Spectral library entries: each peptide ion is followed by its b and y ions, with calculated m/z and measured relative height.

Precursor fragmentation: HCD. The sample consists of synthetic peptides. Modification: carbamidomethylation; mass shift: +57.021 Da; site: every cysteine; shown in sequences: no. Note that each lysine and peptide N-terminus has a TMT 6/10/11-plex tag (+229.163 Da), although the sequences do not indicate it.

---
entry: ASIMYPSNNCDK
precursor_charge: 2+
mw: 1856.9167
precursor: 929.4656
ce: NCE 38
MZ: [301.207, 376.276, 388.239, 491.303, 501.323, 532.256, 613.787, 632.364, 651.333, 765.376, 795.427, 879.419, 892.480, 966.451, 979.512, 1063.504, 1093.555, 1207.598, 1226.567, 1357.608, 1470.692, 1482.656, 1557.724]
y: [0.34, 0.78, 0.78, 0.10, 0.79, 0.03, 0.02, 1.00, 0.13, 0.10, 0.42, 0.08, 0.01, 0.08, 0.02, 0.56, 0.02, 0.01, 0.10, 0.06, 0.01, 0.02, 0.02]
assignment: ["b1", "y1", "b2", "y2", "b3", "y7^2+", "y8^2+", "b4", "y3", "y4", "b5", "y5", "b6", "y6", "b7", "y7", "b8", "b9", "y8", "y9", "y10", "b11", "y11"]

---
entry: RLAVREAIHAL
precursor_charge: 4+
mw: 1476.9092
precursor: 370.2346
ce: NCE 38
MZ: [132.102, 193.639, 203.139, 250.181, 275.859, 285.700, 318.873, 335.234, 340.198, 342.552, 380.247, 386.271, 413.285, 425.933, 477.806, 513.325, 569.867, 669.461, 1025.642]
y: [0.51, 0.11, 0.16, 0.01, 0.15, 0.06, 0.75, 0.06, 0.04, 0.89, 0.22, 0.05, 0.22, 0.05, 0.69, 1.00, 0.29, 0.02, 0.02]
assignment: ["y1", "b1^2+", "y2", "b2^2+", "b5^3+", "b3^2+", "b6^3+", "b4^2+", "y3", "b7^3+", "b8^3+", "b1", "b5^2+", "b9^3+", "b6^2+", "b7^2+", "b8^2+", "b4", "b7"]

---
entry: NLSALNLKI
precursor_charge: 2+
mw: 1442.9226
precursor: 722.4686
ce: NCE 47
MZ: [344.213, 457.297, 489.360, 544.329, 602.444, 615.366, 716.487, 728.450, 829.571, 842.493, 900.608, 955.577, 987.640]
y: [1.00, 0.38, 0.29, 0.59, 0.10, 0.50, 0.10, 0.24, 0.04, 0.24, 0.02, 0.04, 0.04]
assignment: ["b1", "b2", "y2", "b3", "y3", "b4", "y4", "b5", "y5", "b6", "y6", "b7", "y7"]

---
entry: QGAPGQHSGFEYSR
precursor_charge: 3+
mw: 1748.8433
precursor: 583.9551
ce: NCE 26
MZ: [175.119, 262.151, 358.229, 415.250, 425.214, 453.243, 486.287, 491.723, 496.759, 525.270, 554.257, 555.752, 598.804, 632.789, 640.362, 663.325, 696.818, 701.325, 744.857, 758.347, 768.420, 788.373, 845.379, 905.479, 982.438, 1167.518, 1264.571]
y: [0.08, 0.02, 0.06, 0.06, 0.13, 0.64, 0.60, 0.59, 0.53, 0.10, 0.10, 0.02, 0.07, 0.19, 0.20, 0.16, 0.01, 0.10, 0.06, 0.61, 0.91, 0.05, 1.00, 0.01, 0.24, 0.02, 0.01]
assignment: ["y1", "y2", "b1", "b2", "y3", "b7^2+", "b3", "y8^2+", "b8^2+", "b9^2+", "y4", "y9^2+", "b10^2+", "y11^2+", "b5", "b11^2+", "y13^2+", "y5", "b12^2+", "y6", "b6", "b13^2+", "y7", "b7", "y8", "y10", "y11"]

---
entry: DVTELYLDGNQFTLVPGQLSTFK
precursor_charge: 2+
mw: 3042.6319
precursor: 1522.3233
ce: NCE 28
MZ: [376.276, 674.356, 711.424, 787.440, 824.508, 950.503, 1009.588, 1063.587, 1106.641, 1178.614, 1205.709, 1318.793, 1419.841, 1477.737, 1566.909, 1624.806, 1838.937, 1866.032, 1938.006]
y: [0.06, 0.05, 0.05, 0.11, 0.04, 0.08, 0.03, 0.08, 1.00, 0.24, 0.15, 0.03, 0.06, 0.03, 0.03, 0.03, 0.02, 0.03, 0.12]
assignment: ["y1", "b4", "y4", "b5", "y5", "b6", "y7", "b7", "y8", "b8", "y9", "y10", "y11", "b11", "y12", "b12", "b14", "y15", "b15"]

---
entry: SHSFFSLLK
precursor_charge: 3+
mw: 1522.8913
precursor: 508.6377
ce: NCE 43
MZ: [227.634, 271.150, 317.202, 344.684, 376.276, 418.219, 454.261, 461.735, 489.360, 541.293, 602.444, 688.362, 689.476, 835.430, 836.544, 922.462]
y: [0.51, 0.72, 0.24, 0.20, 1.00, 0.05, 0.64, 0.03, 0.88, 0.77, 0.22, 0.19, 0.34, 0.04, 0.07, 0.03]
assignment: ["b2^2+", "b3^2+", "b1", "b4^2+", "y1", "b5^2+", "b2", "b6^2+", "y2", "b3", "y3", "b4", "y4", "b5", "y5", "b6"]

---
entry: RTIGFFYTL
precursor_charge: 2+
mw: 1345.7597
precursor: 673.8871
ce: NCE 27
MZ: [132.102, 233.150, 329.216, 386.271, 396.213, 402.750, 476.284, 487.319, 557.816, 600.403, 608.340, 657.424, 804.493, 951.561, 1114.625, 1215.672]
y: [0.03, 0.35, 0.01, 0.02, 0.05, 0.05, 0.19, 0.01, 0.64, 0.03, 1.00, 0.01, 0.04, 0.08, 0.11, 0.01]
assignment: ["y1", "y2", "b4^2+", "b1", "y3", "b5^2+", "b6^2+", "b2", "b7^2+", "b3", "b8^2+", "b4", "b5", "b6", "b7", "b8"]

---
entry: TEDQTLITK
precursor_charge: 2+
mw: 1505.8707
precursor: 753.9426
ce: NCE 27
MZ: [331.218, 376.276, 460.260, 477.323, 575.287, 590.407, 703.346, 703.492, 804.394, 804.539, 917.478, 932.598, 1030.562, 1047.625, 1131.609, 1176.667]
y: [0.19, 0.40, 0.28, 0.60, 1.00, 0.28, 0.16, 0.19, 0.18, 0.14, 0.25, 0.42, 0.23, 0.11, 0.07, 0.05]
assignment: ["b1", "y1", "b2", "y2", "b3", "y3", "b4", "y4", "b5", "y5", "b6", "y6", "b7", "y7", "b8", "y8"]

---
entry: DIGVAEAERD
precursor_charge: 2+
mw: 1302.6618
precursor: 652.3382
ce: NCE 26
MZ: [290.146, 345.197, 458.281, 490.226, 515.303, 585.819, 614.371, 685.408, 690.305, 789.374, 814.451, 846.395, 885.488, 959.479, 1014.531]
y: [0.32, 0.50, 0.24, 0.53, 0.11, 1.00, 0.37, 0.35, 0.18, 0.06, 0.92, 0.43, 0.27, 0.60, 0.49]
assignment: ["y2", "b1", "b2", "y4", "b3", "b9^2+", "b4", "b5", "y6", "y7", "b6", "y8", "b7", "y9", "b8"]

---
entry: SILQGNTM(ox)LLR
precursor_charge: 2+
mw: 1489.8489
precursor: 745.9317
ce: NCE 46
MZ: [175.119, 288.203, 317.202, 401.287, 430.286, 543.370, 671.429, 728.450, 842.493, 943.541, 1203.661]
y: [0.87, 0.13, 1.00, 0.12, 0.74, 0.53, 0.27, 0.20, 0.13, 0.03, 0.03]
assignment: ["y1", "y2", "b1", "y3", "b2", "b3", "b4", "b5", "b6", "b7", "b9"]